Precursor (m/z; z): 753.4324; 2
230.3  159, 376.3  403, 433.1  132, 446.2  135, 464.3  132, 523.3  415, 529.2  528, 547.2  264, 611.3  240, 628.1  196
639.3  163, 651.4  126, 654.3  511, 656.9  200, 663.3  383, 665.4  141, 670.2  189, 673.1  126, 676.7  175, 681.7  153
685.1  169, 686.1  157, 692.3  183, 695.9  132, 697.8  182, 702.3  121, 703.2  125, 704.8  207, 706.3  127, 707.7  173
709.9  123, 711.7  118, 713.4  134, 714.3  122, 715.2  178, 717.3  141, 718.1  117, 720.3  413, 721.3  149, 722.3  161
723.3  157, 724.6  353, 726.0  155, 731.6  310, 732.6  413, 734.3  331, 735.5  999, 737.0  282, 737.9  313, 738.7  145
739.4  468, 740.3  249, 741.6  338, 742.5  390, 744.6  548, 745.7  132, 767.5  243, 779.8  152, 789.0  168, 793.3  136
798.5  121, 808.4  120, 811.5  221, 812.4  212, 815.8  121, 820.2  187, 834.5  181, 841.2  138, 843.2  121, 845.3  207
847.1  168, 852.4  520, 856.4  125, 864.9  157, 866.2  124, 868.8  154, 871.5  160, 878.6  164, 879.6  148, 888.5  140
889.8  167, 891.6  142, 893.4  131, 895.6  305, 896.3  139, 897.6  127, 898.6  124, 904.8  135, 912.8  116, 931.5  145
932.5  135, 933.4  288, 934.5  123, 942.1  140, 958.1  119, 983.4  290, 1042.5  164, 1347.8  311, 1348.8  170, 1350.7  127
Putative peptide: (tmt)-SFFQIMFK(tmt)
Confidence: high
Modified residues: a TMT 6/10/11-plex tag on the N-terminus and a TMT 6/10/11-plex tag on K8; Chemical formula: C68[13C]8H114N12[15N]2O15S; Precursor error: -1.0 ppm; Matched intensity: 23%; Bonds covered: 6 of 7; Organism: Homo sapiens; Neutral mass: 1504.850 Da; Stretches of unproven order: S1-F2
Peak assignments: 744.6 is precursor-H2O++; 852.4 is b5; 654.3 is y3; 739.4 is b4; 523.3 is y2; 376.3 is y1; 895.6 is y5; 983.4 is b6; 740.3 is b4 isotope; 767.5 is y4; 611.3 is b3; 834.5 is b5-H2O; 1042.5 is y6; 722.3 is b4-NH3; 446.2 is b2-H2O; 464.3 is b2

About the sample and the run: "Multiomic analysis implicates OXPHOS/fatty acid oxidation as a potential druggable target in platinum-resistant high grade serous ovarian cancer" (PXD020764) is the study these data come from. The sample comes from Homo sapiens. Sample details: material: cells; health: high grade serous ovarian cancer; extract: acetyl-lysine peptide enrichment (acetylome); multiplexed conditions: cell line pairs (platinum-sensitive and resistant), carboplatin 8 h, 24 h or vehicle, plus bridge channel. The peptides come from proteins digested with trypsin. Spectra were recorded on Orbitrap Fusion using CID fragmentation. Fragment tolerance: 0.5 m/z.